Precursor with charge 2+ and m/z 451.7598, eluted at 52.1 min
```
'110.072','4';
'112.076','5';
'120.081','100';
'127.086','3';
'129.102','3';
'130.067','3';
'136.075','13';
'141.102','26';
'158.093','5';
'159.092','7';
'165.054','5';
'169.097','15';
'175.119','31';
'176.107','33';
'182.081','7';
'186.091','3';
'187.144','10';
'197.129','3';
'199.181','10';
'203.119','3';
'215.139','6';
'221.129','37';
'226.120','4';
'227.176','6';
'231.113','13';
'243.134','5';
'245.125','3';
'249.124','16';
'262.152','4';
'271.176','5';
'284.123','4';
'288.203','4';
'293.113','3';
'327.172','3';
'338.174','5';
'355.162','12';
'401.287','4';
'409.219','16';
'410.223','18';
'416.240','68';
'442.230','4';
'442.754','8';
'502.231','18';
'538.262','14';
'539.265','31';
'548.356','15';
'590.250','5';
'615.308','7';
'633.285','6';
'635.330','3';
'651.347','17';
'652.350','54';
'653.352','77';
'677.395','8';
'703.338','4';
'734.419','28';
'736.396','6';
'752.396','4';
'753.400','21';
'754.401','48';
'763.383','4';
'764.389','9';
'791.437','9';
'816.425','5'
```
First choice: GPAFEIIR
Match probability: 55%
Other possibilities: LIDC[Carbamidomethyl]ILR (20%); GPAEFIIR (10%)
Measured neutral mass: 901.505 Da
Peak annotations for the leading candidate: 120.081 -> immonium F | 175.119 -> y1 | 502.231 -> b5 | 677.395 -> y5 | 442.754 -> p-18(2+) | 615.308 -> b6 | 158.093 -> y1-17 | 271.176 -> y2-17 | 401.287 -> y3 | 226.120 -> b3 | 288.203 -> y2 | 127.086 -> a2

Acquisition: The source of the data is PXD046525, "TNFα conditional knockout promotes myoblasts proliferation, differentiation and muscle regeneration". The origin of the sample is Mus musculus. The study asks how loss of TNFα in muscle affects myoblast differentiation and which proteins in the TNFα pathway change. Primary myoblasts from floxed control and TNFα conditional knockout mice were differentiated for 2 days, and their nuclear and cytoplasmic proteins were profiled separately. Sample conditions: material: primary myoblasts; genotype: floxed control (Tnf flox); time: 2 days differentiation; extract: cytoplasmic protein fraction. Digestion protease: trypsin. Note that the data were acquired on Orbitrap Exploris 480 with HCD fragmentation.